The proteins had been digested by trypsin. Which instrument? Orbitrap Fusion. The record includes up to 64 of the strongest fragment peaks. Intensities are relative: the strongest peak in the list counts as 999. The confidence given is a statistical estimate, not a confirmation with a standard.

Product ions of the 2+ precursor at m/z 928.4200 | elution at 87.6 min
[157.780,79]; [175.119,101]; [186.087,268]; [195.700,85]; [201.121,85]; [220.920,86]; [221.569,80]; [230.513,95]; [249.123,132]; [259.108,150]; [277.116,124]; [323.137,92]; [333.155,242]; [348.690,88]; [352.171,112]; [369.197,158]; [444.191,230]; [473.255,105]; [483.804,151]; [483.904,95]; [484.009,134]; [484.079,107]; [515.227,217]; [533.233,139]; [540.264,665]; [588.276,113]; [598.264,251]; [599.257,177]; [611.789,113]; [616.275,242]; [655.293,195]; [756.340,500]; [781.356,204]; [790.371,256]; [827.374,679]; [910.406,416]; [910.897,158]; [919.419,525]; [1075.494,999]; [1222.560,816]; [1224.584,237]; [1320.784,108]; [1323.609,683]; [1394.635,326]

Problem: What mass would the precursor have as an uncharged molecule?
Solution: The m/z less the proton mass (1.00728), all multiplied by 2, is 1854.825 Da.

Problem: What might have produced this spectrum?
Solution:
  EFGQATFFTATDGNHGR, probability 0.99

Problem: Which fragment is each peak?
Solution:
175.12 → y1
186.09 → int GQ
249.12 → a2
259.11 → b2-H2O
277.12 → b2
333.16 → int FGQ
352.17 → y3-NH3
369.20 → y3
444.19 → b4-H2O
515.23 → b5-H2O
533.23 → b5
540.26 → y5
611.79 → y11++
616.28 → b6-H2O
655.29 → y6
756.34 → y7
781.36 → b7
790.37 → y15++
827.37 → y8
910.41 → b8-H2O
919.42 → parent-H2O++
1075.49 → y10
1222.56 → y11
1323.61 → y12
1394.64 → y13